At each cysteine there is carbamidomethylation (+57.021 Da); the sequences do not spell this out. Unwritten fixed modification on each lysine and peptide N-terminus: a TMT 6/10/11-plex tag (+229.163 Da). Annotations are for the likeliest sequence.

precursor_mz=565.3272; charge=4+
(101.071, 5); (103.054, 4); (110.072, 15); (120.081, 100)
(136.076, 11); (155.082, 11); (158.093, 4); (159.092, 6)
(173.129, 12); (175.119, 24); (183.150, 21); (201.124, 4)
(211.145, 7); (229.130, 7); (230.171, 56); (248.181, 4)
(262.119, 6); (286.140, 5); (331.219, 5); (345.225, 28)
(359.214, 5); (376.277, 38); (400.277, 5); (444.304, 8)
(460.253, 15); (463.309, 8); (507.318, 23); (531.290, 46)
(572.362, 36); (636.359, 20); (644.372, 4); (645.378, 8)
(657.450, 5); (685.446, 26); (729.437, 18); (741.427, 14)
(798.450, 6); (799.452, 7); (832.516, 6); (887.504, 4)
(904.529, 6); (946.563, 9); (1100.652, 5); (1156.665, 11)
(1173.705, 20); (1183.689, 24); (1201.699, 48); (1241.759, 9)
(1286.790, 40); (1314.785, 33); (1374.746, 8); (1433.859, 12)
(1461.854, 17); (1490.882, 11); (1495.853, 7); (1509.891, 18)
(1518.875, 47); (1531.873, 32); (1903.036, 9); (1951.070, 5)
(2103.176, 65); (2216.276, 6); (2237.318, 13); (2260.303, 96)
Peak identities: immonium F (120.08), y1-NH3 (158.09), y1 (175.12), y2-NH3 (229.13), tag ion (230.17), int(ADV) (286.14), a1 (331.22), y3 (345.23), b1 (359.21), y4 (460.25), y5 (531.29), y6 (644.37), y7 (741.43), y8 (798.45), b13-NH3++ (799.45)
Candidates:
1. EAGFLRPVTIFGPIADVAR | 90%
Theoretical neutral mass: 2257.2786 Da
Error: +0.5 ppm
Intensity explained: 27%
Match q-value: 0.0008
From protein: Tight junction protein 1 (TJP1, Q07157)
Residues: 640-658
Measured neutral mass: 2257.280 Da
Residues whose order the peaks leave open: A2-F11, V17-A18

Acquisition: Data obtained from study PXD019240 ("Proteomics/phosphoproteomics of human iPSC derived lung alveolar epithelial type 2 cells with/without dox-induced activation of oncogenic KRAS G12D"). The sample analysed here came from Homo sapiens. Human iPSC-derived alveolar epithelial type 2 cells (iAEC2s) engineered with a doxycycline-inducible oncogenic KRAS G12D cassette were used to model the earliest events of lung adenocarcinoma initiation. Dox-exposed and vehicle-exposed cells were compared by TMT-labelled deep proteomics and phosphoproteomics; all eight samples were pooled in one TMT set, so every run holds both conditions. Digestion protease: trypsin. The measurements were made on Q Exactive HF-X. Multiply charged fragments may be listed at their singly charged m/z, since the data were charge-deconvoluted.